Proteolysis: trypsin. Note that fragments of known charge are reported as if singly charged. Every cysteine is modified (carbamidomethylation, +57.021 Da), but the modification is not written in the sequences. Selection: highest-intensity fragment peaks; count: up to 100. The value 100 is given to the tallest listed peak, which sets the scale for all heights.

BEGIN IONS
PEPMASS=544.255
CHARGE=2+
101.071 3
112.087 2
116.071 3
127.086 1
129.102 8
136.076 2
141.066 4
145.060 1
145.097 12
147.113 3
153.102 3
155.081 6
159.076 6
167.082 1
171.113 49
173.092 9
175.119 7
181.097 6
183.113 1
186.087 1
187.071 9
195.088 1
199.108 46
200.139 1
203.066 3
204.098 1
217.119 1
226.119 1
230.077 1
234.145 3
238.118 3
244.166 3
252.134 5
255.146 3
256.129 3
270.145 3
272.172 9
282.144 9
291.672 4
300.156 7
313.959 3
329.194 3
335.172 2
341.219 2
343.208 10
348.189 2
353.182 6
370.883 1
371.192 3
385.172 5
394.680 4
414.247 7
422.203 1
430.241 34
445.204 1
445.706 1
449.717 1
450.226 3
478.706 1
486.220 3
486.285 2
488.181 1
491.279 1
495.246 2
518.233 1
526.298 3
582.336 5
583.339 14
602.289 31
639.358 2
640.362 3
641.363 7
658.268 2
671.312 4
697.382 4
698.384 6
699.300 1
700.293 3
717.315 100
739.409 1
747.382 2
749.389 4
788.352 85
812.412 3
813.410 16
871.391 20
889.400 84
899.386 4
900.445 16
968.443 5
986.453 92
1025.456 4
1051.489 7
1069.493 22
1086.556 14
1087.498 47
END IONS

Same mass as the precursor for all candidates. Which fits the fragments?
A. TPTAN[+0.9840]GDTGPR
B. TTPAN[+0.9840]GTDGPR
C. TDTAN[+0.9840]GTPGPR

Choose A, TPTAN[+0.9840]GDTGPR. Matched b and y ion counts: 16 for A, 11 for B and 4 for C.

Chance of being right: 0.99
Fragment ions: 175.119 -> y1, 272.172 -> y2, 329.194 -> y3, 430.241 -> y4, 602.289 -> y6, 717.315 -> y7, 788.352 -> y8, 394.680 -> y8²⁺, 889.400 -> y9, 445.204 -> y9²⁺, 986.453 -> y10, 199.108 -> b2, 300.156 -> b3, 371.192 -> b4, 486.220 -> b5, 658.268 -> b7, 255.146 -> y2-NH3, 699.300 -> y7-H2O, 700.293 -> y7-NH3, 871.391 -> y9-H2O, 968.443 -> y10-H2O, 181.097 -> b2-H2O, 282.144 -> b3-H2O, 353.182 -> b4-H2O, 171.113 -> a2, 1087.498 -> p, 127.086 -> GP-CO internal, 141.066 -> TG-H2O internal, 145.097 -> TA-CO internal, 155.081 -> GP internal, 159.076 -> TG internal, 173.092 -> TA internal, 187.071 -> AN[+0.9840] internal, 238.118 -> TGP-H2O internal, 252.134 -> PTA-H2O internal, 256.129 -> TGP internal, 270.145 -> PTA internal, 385.172 -> PTAN[+0.9840] internal, 112.087 -> immonium R-NH3, 445.706 -> y9²⁺ M+1